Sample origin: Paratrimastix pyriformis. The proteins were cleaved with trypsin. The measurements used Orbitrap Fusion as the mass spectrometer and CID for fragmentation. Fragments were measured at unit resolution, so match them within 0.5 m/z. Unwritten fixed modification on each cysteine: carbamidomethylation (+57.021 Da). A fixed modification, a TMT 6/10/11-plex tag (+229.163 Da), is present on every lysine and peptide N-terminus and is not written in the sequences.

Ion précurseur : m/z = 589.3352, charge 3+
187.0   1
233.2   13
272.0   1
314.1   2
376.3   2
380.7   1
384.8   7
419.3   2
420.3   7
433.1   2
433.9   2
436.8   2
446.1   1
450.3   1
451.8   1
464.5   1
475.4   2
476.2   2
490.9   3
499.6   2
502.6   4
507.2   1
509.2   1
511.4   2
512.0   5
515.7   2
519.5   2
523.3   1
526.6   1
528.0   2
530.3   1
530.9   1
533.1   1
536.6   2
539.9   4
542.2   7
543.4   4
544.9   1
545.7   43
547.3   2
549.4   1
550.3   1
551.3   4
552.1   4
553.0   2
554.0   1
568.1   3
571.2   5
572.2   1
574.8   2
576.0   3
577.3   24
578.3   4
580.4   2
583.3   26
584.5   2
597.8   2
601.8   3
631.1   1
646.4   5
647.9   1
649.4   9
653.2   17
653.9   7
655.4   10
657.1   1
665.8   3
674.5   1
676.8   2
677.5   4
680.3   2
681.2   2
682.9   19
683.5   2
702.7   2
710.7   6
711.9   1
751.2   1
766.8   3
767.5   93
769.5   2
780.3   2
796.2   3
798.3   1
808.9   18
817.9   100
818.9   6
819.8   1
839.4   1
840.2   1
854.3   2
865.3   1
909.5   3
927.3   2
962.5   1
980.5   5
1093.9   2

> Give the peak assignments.
  233.2 y2
  475.4 y4
  683.5 y6
  655.4 b4
  646.4 b10++
  767.5 b12++
  817.9 b13++
  808.9 b13-H2O++
  583.3 parent-H2O+++

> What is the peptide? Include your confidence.
LQALLAEDAHELTL, near certain

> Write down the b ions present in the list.
b4, b10, b12 and b13.

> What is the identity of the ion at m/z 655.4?
m/z 655.4 represents b4, namely the first 4 residues (LQAL), charge 1+.

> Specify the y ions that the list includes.
y2, y4 and y6.